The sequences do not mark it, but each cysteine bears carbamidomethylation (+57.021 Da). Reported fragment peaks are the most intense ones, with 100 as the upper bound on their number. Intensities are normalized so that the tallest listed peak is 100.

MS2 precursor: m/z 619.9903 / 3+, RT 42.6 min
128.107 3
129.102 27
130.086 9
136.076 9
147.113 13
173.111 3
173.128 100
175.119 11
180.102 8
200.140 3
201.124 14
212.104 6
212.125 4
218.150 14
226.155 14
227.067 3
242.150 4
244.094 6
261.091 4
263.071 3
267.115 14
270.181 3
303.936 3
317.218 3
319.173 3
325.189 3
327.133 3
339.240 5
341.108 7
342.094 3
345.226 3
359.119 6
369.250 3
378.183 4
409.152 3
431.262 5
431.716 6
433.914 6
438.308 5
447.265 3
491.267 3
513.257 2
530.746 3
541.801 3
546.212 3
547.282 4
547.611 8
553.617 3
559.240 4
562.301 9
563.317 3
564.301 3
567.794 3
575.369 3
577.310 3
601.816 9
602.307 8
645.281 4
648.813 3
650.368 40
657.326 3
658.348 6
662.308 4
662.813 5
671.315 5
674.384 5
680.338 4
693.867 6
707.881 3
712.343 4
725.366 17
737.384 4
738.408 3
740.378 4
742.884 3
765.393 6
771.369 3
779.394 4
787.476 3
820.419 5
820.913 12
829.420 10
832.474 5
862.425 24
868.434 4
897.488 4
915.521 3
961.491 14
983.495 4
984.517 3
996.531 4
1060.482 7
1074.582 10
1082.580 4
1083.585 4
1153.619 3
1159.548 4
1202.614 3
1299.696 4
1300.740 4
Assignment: SLQDDPKLVHYMNVAK
Match confidence: almost certain, 99%
Competing matches: none in contention
Mods: none
Formula: C82H132N22O25S
Theoretical neutral mass: 1856.9455 Da
Error: +1.9 ppm
Intensity explained: 59%
Bond coverage: 13 of 15
Protein match: Nebulin (Neb, A0A571BF58)
Species: Mus musculus
Precursor neutral mass: 1856.949 Da
Stretches of unproven order: S1-L2, P6-K7
Assignments:
y1	147.113
y2	218.150
y3	317.218
y4	431.262
y5	562.301
y6	725.366
y7	862.425
y7++	431.716
y8	961.491
y9	1074.582
y11++	650.368
y12++	707.881
y13++	765.393
y14++	829.420
b2	201.124
b5	559.240
b9	996.531
b13++	771.369
b14++	820.913
y1-H2O	129.102
y1-NH3	130.086
y2-H2O	200.140
y14-H2O++	820.419
a2	173.128
internal-PK	226.155
internal-LQ	242.150
internal-QD	244.094
internal-PKL	339.240
internal-QDD	359.119
internal-YMN	409.152
internal-PKLV	438.308
internal-HYMN	546.212
internal-PKLVH	575.369
imm Y	136.076

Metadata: Sampled organism(s): Mus musculus. Digestion enzyme: trypsin. Which instrument and fragmentation? Q Exactive HF and HCD.